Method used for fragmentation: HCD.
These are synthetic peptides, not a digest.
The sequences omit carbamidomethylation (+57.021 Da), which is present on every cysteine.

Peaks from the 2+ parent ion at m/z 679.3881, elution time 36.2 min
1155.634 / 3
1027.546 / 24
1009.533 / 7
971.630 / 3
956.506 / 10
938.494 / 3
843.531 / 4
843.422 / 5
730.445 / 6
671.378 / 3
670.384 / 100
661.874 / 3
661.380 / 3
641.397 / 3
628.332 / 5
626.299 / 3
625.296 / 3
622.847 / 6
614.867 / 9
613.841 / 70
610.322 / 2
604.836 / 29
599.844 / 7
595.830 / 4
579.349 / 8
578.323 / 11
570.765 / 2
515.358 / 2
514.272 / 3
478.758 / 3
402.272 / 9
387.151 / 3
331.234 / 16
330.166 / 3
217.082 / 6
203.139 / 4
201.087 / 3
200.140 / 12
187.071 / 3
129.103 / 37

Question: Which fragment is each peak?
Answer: 203.14: y2 +AL; 331.23: y3 +K; 402.27: y4 +A; 515.36: y5 +I; 730.45: y7 +SQ; 843.53: y8 +L; 971.63: y9 +K; 579.35: y11++ +GE; 614.87: y12++ +A; 201.09: b2 +EA; 387.15: b4 +GE; 628.33: b6 +KL; 843.42: b8 +SQ; 956.51: b9 +I; 478.76: b9++; 1027.55: b10 +A; 514.27: b10++; 1155.63: b11 +K; 578.32: b11++; 613.84: b12++ +A; 610.32: b6-H2O; 938.49: b9-H2O; 1009.53: b10-H2O; 604.84: b12-H2O++; 670.38: precursor-H2O++; 187.07: int(GE); 200.14: int(AK)

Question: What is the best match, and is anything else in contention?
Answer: {"EAGEKLSQIAKAL": 0.99}

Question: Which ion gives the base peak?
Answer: The ion observed at m/z 670.384 is precursor-H2O++. It represents the whole peptide after loss of water.